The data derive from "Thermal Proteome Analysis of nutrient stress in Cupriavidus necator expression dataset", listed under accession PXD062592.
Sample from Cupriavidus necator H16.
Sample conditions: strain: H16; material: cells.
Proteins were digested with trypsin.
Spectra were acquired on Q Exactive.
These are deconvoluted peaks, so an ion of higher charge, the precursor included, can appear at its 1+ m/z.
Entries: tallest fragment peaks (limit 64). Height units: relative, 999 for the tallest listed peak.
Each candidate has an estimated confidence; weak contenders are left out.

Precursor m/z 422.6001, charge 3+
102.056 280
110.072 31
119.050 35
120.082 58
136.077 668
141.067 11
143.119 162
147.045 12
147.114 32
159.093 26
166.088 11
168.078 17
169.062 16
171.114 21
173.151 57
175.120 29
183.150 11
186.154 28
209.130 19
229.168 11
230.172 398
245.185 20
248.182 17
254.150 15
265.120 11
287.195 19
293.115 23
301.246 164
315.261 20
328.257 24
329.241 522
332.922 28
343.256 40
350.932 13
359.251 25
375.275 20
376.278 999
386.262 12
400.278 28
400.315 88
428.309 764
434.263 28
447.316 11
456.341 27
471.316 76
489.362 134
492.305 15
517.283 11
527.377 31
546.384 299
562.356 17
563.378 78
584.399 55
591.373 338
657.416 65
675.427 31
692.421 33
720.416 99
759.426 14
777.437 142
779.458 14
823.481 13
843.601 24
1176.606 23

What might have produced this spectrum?
(tmt)-VVYEGLK(tmt) (prob. 99%)

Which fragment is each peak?
376.278 = y1 +K(tmt), 489.362 = y2 +L, 245.185 = y2++, 546.384 = y3 +G, 675.427 = y4 +E, 329.241 = b1 +(tmt)-V, 428.309 = b2 +V, 591.373 = b3 +Y, 720.416 = b4 +E, 777.437 = b5 +G, 359.251 = y1-NH3, 657.416 = y4-H2O, 759.426 = b5-H2O, 301.246 = a1, 400.315 = a2, 563.378 = a3, 692.421 = a4, 143.119 = int GL-CO, 171.114 = int GL, 265.120 = int YE-CO, 293.115 = int YE, 102.056 = immonium E, 136.077 = immonium Y, 230.172 = cleaved tag